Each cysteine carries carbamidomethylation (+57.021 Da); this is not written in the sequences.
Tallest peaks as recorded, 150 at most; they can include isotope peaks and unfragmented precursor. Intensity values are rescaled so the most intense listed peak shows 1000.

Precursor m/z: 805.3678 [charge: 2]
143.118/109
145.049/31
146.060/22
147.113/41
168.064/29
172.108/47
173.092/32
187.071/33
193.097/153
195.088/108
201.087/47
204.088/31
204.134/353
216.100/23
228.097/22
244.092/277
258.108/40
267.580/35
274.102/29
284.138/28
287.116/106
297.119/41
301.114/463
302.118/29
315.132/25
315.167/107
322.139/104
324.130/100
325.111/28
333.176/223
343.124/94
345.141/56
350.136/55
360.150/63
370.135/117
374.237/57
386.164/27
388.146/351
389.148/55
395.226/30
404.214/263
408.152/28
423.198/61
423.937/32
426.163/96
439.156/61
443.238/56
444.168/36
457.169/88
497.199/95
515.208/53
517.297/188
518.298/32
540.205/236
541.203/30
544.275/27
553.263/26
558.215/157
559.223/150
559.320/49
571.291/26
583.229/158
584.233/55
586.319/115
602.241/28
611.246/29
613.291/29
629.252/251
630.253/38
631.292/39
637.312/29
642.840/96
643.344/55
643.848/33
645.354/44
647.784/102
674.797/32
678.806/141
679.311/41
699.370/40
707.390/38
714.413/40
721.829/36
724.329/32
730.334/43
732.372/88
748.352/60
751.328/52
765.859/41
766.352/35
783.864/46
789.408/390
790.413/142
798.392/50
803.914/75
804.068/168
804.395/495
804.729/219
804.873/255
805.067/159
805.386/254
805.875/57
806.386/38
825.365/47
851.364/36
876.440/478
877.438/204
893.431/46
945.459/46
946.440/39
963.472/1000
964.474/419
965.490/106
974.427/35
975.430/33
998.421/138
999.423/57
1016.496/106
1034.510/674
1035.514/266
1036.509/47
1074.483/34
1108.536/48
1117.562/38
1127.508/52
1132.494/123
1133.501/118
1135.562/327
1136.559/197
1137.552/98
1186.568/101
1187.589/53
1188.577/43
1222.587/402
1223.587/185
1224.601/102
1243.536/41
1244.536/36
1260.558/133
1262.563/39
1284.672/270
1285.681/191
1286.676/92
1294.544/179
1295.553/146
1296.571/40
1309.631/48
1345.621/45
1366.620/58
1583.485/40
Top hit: [Carbamyl]-AEGSSTASSGSQLAEGK
Assignment confidence: secure, 99%
PTMs: carbamylation on the N-terminus; Elemental formula: C62H104N20O30; Error: -1.0 ppm; Backbone bonds with an ion: 15 of 16; Protein match: Constitutive coactivator of PPAR-gamma-like protein 1 (FAM120A, Q9NZB2); Residues: 503-519; Organism: Homo sapiens; Observed mass: 1608.721 Da
Fragment assignments:
963.472	y10
1034.510	y11
876.440	y9
301.114	b3
964.474	y10 M+1
1222.587	y13
789.408	y8
204.134	y2
388.146	b4
1135.562	y12
244.092	b2
1035.514	y11 M+1
404.214	y4
629.252	b7-18
333.176	y3
877.438	y9 M+1
1136.559	y12 M+1
517.297	y5
1223.587	y13 M+1
558.215	b6-18
790.413	y8 M+1
370.135	b4-18
315.167	y3-18
1016.496	y11-18
1224.601	y13 M+2
457.169	b5-18
360.150	a4
748.352	y16^2
389.148	b4 M+1
1309.631	y14
1036.509	y11 M+2
201.087	int AE
945.459	y10-18
645.354	y6
147.113	y1
258.108	int AEG
946.440	y10-17
630.253	b7-18 M+1
187.071	int EG
518.298	y5 M+1
173.092	int TA
274.102	int EGS
302.118	b3 M+1
216.100	a2

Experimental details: The specimen is from Homo sapiens. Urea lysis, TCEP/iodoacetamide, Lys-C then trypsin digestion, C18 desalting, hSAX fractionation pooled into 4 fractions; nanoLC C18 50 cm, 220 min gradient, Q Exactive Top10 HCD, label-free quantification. Recorded for this sample: strain: NB4; material: cells; medium: RPMI-1640; method: label-free nanoLC-MS/MS, Q Exactive, Top10 HCD. Enzyme: trypsin. Peptides were fragmented with HCD.